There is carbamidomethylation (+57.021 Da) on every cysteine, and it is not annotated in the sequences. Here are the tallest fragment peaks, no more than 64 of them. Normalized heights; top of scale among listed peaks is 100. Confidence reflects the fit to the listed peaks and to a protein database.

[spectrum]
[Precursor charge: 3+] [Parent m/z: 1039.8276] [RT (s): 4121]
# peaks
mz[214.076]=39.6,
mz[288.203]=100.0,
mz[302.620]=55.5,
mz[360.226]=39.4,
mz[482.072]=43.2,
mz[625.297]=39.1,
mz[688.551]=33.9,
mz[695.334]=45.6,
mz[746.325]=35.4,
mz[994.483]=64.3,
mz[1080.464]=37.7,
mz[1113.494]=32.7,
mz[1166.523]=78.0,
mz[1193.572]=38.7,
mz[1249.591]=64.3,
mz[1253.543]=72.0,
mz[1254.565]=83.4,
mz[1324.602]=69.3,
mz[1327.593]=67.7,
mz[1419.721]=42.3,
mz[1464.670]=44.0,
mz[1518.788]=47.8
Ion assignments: 288.203 y2 +LR; 695.334 y5 +YED; 994.483 y8 +EGL; 1166.523 y10 +GD; 1324.602 y12 +AS; 1419.721 b15; 1518.788 b16 +V
Potential peptides:
  ATDEVIQHGGALGLGVAGM[Oxidation]ASGDEGLYEDLR (confidence 0.90)
Chemical formula: C131H209N37O49S; Explained intensity: 38%; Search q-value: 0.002; Source protein: 26S proteasome regulatory subunit RPN2 (ASPBRDRAFT_605661, A0A1L9UHK3); Measured neutral mass: 3116.461 Da

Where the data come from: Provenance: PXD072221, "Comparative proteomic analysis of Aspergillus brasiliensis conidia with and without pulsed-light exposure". The sample is from Aspergillus brasiliensis CBS 101740. The sample: strain: CBS 101740; material: conidia; treatment: untreated control; dose: 0 J/cm2. Peptides were generated by digestion with trypsin. The instrument used was Q Exactive HF.